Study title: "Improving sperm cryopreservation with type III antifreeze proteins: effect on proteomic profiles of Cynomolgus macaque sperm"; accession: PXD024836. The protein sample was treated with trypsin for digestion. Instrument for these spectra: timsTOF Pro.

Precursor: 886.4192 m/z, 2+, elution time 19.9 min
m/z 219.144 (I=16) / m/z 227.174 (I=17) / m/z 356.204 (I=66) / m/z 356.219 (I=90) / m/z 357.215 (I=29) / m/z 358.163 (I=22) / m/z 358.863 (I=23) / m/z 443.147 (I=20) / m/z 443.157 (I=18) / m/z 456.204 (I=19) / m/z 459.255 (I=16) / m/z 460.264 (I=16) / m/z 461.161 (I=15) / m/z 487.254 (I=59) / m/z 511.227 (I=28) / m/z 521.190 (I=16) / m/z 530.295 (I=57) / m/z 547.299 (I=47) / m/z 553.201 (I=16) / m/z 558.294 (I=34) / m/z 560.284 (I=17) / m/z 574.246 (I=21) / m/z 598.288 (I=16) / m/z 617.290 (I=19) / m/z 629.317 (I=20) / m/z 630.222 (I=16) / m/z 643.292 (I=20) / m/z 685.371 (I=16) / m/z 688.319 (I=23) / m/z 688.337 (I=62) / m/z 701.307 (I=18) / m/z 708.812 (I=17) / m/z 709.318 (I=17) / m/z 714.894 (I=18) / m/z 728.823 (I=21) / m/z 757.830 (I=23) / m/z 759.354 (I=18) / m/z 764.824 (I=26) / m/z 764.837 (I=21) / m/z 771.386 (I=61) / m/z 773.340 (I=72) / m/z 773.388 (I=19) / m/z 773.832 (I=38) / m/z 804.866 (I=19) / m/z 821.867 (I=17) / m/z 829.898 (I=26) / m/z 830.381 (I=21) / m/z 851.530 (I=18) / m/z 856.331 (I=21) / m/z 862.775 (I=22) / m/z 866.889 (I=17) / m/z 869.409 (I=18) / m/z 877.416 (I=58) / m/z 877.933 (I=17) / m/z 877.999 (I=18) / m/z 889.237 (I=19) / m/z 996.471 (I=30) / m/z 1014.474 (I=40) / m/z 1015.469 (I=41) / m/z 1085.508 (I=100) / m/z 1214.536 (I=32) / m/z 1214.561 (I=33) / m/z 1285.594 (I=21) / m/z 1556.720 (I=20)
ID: LLEMAEAQDSHTEVAK, probability 0.99
Theoretical neutral mass: 1770.8458 Da | Precursor error: -12.4 ppm | Neutral mass: 1770.824 Da
Peak labels:
1085.51 → y10
356.22 → b3
773.34 → y14(2+)
771.39 → y7
487.25 → b4
877.42 → prec-18(2+)
530.30 → a5
547.30 → y5
1015.47 → y9 13C
1014.47 → y9
558.29 → b5
1214.56 → y11
996.47 → y9-18
829.90 → y15(2+)
764.84 → y14-17(2+)
1285.59 → y12
643.29 → y12(2+)
804.87 → b15-17(2+)
869.41 → b8-17
227.17 → b2
877.93 → prec-17(2+)
708.81 → y13(2+)
709.32 → y13(2+) 13C